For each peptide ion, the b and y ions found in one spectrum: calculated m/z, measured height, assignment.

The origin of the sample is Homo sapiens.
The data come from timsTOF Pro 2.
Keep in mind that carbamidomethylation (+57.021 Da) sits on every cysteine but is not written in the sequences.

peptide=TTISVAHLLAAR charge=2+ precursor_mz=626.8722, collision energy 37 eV
[317.193, 18] y3 | [403.219, 12] b4 | [430.277, 45] y4 | [502.287, 19] b5
[543.361, 12] y5 | [573.324, 10] b6 | [680.420, 18] y6 | [710.383, 16] b7
[751.457, 22] y7 | [823.467, 9] b8 | [850.526, 15] y8 | [936.551, 13] b9
[937.558, 100] y9 | [1007.588, 11] b10 | [1050.642, 43] y10 | [1078.625, 12] b11
[1151.690, 13] y11

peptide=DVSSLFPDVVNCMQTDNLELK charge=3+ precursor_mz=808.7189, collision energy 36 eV
[260.197, 54] y2 | [302.135, 56] b3 | [389.167, 54] b4 | [389.239, 14] y3
[480.753, 26] y8++ | [502.251, 51] b5 | [502.324, 51] y4 | [546.274, 40] y9++
[616.366, 43] y5 | [626.289, 57] y10++ | [649.319, 55] b6 | [683.310, 74] y11++
[731.393, 20] y6 | [732.845, 34] y12++ | [746.372, 55] b7 | [832.441, 100] y7
[861.399, 38] b8 | [888.419, 81] y15++ | [960.467, 17] b9 | [960.500, 44] y8
[961.953, 97] y16++ | [1018.495, 28] y17++ | [1059.536, 40] b10 | [1091.540, 11] y9
[1173.579, 27] b11 | [1251.571, 28] y10 | [1333.609, 32] b12 | [1365.614, 39] y11
[1464.682, 22] y12

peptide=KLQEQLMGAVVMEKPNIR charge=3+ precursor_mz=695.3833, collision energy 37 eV
[402.246, 37] y3 | [436.239, 43] b7++ | [464.750, 47] b8++ | [493.776, 50] y8++
[499.287, 76] b4 | [499.299, 83] y4 | [543.310, 41] y9++ | [549.802, 41] b10++
[607.340, 41] y11++ | [627.346, 42] b5 | [627.394, 100] y5 | [672.860, 35] y12++
[729.378, 10] b13++ | [729.402, 42] y13++ | [740.430, 52] b6 | [756.436, 33] y6
[857.953, 46] y15++ | [887.477, 49] y7 | [921.982, 32] y16++ | [928.492, 16] b8
[986.545, 29] y8 | [999.529, 60] b9 | [1085.614, 26] y9 | [1098.598, 28] b10
[1156.651, 34] y10 | [1197.666, 42] b11

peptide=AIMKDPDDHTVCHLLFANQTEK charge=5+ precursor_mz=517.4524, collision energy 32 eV
[310.156, 9] y5++ | [377.203, 20] y3 | [386.189, 27] b7++ | [444.264, 32] b4
[505.262, 25] y4 | [512.232, 35] b9++ | [559.291, 42] b5 | [612.290, 28] b11++
[619.305, 29] y5 | [690.342, 31] y6 | [692.305, 100] b12++ | [760.835, 33] b13++
[771.371, 22] b7 | [817.377, 47] b14++ | [837.410, 51] y7 | [886.398, 8] b8
[982.971, 39] b17++ | [1124.504, 31] b10 | [1383.603, 18] b12

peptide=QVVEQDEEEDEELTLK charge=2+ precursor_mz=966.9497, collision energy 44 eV
[361.245, 77] y3 | [456.245, 28] b4 | [584.304, 28] b5 | [603.371, 100] y5
[699.331, 42] b6 | [1105.526, 47] y9 | [1201.485, 39] b10 | [1234.568, 37] y10
[1349.595, 20] y11 | [1606.697, 45] y13

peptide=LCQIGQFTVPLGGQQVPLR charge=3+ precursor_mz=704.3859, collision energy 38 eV
[274.122, 63] b2 | [288.203, 37] y2 | [385.256, 40] y3 | [402.181, 48] b3
[484.288, 6] y9++ | [484.324, 28] y4 | [515.265, 48] b4 | [532.814, 72] y10++
[572.286, 40] b5 | [612.383, 43] y5 | [700.345, 42] b6 | [706.406, 64] y13++
[740.441, 100] y6 | [797.463, 63] y7 | [847.413, 36] b7 | [854.484, 96] y8
[855.489, 33] y16++ | [948.461, 43] b8 | [967.568, 50] y9 | [1047.529, 21] b9
[1064.621, 37] y10 | [1163.690, 40] y11

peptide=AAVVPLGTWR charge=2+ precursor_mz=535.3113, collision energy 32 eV
[242.150, 11] b3 | [341.218, 8] b4 | [361.198, 4] y2 | [438.271, 4] b5
[462.246, 8] y3 | [519.267, 19] y4 | [632.352, 16] y5 | [729.404, 100] y6
[828.473, 10] y7 | [927.541, 16] y8 | [998.578, 3] y9

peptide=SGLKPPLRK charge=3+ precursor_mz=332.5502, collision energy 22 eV
[258.145, 67] b3 | [386.240, 52] b4 | [416.298, 38] y3 | [454.806, 66] y8++
[483.293, 45] b5 | [513.351, 100] y4 | [580.345, 7] b6 | [610.404, 99] y5
[738.498, 28] y6

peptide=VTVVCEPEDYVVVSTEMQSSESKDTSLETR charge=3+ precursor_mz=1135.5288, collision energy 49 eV
[300.192, 64] b3 | [399.260, 66] b4 | [518.293, 58] y4 | [559.291, 68] b5
[605.325, 23] y5 | [670.320, 33] y12++ | [688.333, 62] b6 | [914.915, 86] y16++
[958.431, 32] y17++ | [1107.034, 82] y20++ | [1188.565, 28] y21++ | [1359.127, 100] y24++
[1503.663, 53] y26++ | [1553.197, 27] y27++

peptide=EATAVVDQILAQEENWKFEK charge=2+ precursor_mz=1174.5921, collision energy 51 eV
[373.172, 72] b4 | [423.224, 62] y3 | [472.240, 52] b5 | [551.319, 38] y4
[571.309, 100] b6 | [686.336, 44] b7 | [737.398, 75] y5 | [927.478, 50] b9
[980.484, 53] y7 | [1040.562, 58] b10 | [1109.526, 21] y8 | [1237.585, 45] y9
[1239.658, 77] b12 | [1368.701, 23] b13 | [1421.706, 39] y11 | [1534.790, 58] y12

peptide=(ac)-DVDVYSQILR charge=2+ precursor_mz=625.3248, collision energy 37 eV
[288.203, 85] y2 | [401.287, 33] y3 | [529.346, 100] y4 | [721.304, 90] b6
[849.362, 23] b7 | [962.447, 59] b8 | [1075.531, 17] b9